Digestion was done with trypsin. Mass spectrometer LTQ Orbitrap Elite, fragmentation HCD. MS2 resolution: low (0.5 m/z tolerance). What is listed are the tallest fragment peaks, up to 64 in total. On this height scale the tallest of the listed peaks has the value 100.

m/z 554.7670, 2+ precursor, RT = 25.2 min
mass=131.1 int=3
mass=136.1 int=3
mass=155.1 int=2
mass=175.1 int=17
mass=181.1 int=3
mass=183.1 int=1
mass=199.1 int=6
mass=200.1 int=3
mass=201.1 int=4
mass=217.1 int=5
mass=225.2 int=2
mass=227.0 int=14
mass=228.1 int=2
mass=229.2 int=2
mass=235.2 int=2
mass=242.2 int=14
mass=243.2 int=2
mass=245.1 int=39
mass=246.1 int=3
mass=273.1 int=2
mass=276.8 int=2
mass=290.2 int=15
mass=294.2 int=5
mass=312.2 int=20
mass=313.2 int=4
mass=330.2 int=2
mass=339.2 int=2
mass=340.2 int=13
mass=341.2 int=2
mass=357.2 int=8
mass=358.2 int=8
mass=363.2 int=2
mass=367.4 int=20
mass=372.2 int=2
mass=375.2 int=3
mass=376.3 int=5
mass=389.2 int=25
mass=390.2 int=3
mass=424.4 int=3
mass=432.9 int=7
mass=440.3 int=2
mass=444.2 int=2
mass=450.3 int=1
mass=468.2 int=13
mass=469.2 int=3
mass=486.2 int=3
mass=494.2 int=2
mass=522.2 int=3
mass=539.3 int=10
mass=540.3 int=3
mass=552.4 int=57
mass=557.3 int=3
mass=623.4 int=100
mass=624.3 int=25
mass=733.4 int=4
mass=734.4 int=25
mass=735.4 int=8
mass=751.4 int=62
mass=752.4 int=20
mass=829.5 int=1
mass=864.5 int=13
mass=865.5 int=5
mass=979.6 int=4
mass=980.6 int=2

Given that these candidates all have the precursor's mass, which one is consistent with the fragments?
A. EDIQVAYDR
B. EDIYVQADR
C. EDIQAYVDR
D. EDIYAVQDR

C, that is, EDIQAYVDR. For the b and y ions, the match counts are 12 for A, 10 for B, 16 for C and 10 for D.

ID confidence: secure, 99%
Explained peaks:
- immonium Y, 136.1
- y1, 175.1
- a2, 217.1
- b2-H2O, 227.0
- b2, 245.1
- y2-NH3, 273.1
- y4²⁺, 276.8
- y2, 290.2
- y5²⁺, 312.2
- a3, 330.2
- b3-H2O, 340.2
- b3, 358.2
- y6-H2O²⁺, 367.4
- y6²⁺, 376.3
- y3, 389.2
- y3 isotope, 390.2
- y7²⁺, 432.9
- b4-H2O, 468.2
- b4, 486.2
- b5-H2O, 539.3
- y4, 552.4
- b5, 557.3
- y5, 623.4
- y5 isotope, 624.3
- y6-H2O, 733.4
- y6-NH3, 734.4
- y6-NH3 isotope, 735.4
- y6, 751.4
- y6 isotope, 752.4
- y7, 864.5
- y7 isotope, 865.5
- y8, 979.6
- y8 isotope, 980.6